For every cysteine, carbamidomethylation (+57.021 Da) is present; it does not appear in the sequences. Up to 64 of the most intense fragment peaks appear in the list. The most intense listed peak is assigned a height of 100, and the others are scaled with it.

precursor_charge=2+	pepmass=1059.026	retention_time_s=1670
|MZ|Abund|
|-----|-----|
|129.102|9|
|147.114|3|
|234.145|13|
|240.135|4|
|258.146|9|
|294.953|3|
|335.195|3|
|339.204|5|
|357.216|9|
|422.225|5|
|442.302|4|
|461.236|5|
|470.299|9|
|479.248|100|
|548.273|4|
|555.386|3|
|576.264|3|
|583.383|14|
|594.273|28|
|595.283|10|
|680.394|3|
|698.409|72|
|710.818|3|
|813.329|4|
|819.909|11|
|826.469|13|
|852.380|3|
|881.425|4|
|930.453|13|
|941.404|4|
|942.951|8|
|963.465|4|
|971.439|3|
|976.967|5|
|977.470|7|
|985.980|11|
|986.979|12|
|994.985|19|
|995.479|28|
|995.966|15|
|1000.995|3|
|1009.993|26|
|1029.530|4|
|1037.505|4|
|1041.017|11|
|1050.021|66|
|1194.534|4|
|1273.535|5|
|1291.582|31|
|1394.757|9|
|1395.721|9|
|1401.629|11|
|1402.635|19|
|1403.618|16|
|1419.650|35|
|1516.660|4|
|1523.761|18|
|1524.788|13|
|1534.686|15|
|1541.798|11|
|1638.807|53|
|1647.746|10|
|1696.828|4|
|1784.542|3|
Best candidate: KEVLLDQPGREEEN[Deamidated]GSTSK
How sure: 99%
Lower-ranked matches: n/a
Theoretical neutral mass: 2116.0284 Da
Intensity explained: 78%
Bonds covered: 14 of 18
Species: Homo sapiens
Measured neutral mass: 2116.037 Da
Matched peaks: 479.25 [y5] | 698.41 [b6] | 1050.02 [parent-H2O^2+] | 1638.81 [b14] | 1419.65 [y13] | 1291.58 [y12] | 995.48 [y18^2+ isotope] | 594.27 [y6] | 994.99 [y18^2+] | 1402.64 [y13-NH3] | 1523.76 [b13] | 1534.69 [y14] | 583.38 [b5] | 930.45 [y17^2+] | 826.47 [b7] | 234.15 [y2] | 1401.63 [y13-H2O] | 819.91 [b14^2+] | 985.98 [b18^2+] | 1647.75 [y15] | 357.22 [b3] | 258.15 [b2] | 129.10 [y1-H2O] | 470.30 [b4] | 977.47 [b18-NH3^2+] | 461.24 [y5-H2O] | 339.20 [b3-H2O] | 422.23 [y4] | 976.97 [b18-H2O^2+] | 1194.53 [y11] | 1516.66 [y14-H2O] | 240.14 [b2-H2O] | 442.30 [a4] | 335.20 [y3] | 680.39 [b6-H2O] | 576.26 [y6-H2O] | 555.39 [a5] | 147.11 [y1]

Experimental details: Taxon: Homo sapiens. Protease for the digest: trypsin. These are HCD spectra.